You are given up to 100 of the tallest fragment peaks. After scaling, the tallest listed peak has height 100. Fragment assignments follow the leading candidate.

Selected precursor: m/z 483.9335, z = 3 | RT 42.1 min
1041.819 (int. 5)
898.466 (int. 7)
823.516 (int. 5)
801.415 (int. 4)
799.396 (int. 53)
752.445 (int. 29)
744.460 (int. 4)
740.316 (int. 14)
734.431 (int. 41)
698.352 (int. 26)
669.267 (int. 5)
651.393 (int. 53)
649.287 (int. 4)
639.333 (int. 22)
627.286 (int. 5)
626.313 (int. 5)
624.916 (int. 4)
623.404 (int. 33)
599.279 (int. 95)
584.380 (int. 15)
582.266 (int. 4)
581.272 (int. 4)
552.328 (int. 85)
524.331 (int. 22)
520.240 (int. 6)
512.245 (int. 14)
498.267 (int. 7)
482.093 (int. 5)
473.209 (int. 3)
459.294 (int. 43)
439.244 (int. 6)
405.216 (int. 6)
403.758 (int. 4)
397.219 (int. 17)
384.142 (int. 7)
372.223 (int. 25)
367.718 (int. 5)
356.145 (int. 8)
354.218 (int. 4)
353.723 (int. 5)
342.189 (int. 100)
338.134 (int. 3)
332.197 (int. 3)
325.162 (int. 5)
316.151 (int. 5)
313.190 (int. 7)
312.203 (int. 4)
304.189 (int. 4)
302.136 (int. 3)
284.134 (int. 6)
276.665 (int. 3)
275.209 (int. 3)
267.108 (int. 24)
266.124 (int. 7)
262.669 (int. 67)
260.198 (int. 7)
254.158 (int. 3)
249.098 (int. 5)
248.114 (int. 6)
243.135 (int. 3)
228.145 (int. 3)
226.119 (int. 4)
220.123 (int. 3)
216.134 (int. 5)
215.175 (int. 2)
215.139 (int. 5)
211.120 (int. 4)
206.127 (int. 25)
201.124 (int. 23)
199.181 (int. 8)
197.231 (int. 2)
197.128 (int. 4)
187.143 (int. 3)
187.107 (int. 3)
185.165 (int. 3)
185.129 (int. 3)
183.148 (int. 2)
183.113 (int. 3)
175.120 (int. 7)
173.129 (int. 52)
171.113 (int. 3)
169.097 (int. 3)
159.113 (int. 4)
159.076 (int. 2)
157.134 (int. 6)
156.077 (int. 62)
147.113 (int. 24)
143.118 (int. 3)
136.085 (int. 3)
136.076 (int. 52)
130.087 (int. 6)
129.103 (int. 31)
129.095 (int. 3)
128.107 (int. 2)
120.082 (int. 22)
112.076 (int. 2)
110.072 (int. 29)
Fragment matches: imm H at 110.07; y1 at 156.08; internal VS-CO at 159.11; internal VS-H2O at 169.10; internal VT-CO at 173.13; internal VT-H2O at 183.11; internal VS at 187.11; internal VT at 201.12; b2-NH3 at 211.12; b4++ at 220.12; b2 at 228.15; y4-NH3++ at 248.11; y2-H2O at 266.12; y2-NH3 at 267.11; b5++ at 276.67; y2 at 284.13; internal VSD at 302.14; internal SDL at 316.15; b3-NH3 at 325.16; b3 at 342.19; b7-H2O++ at 367.72; y3 at 397.22; b4 at 439.24; y4 at 512.25; a5 at 524.33; b5 at 552.33; y5-H2O at 581.27; y5 at 599.28; a6 at 623.40; b6 at 651.39; y6 at 698.35; b7-H2O at 734.43; b7 at 752.45; y7 at 799.40; y8 at 898.47
Matches: {"ARNPLVTVSDLQH": 0.99}
Chemical formula: C62H104N20O20
Calculated mass: 1448.7736 Da
Mass error: +3.5 ppm
Bond coverage: 11 of 12
Protein's organism: Homo sapiens
Measured neutral mass: 1448.779 Da
Order taken from the database: A1-R2

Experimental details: Taxonomy: Homo sapiens. Fragmentation by HCD.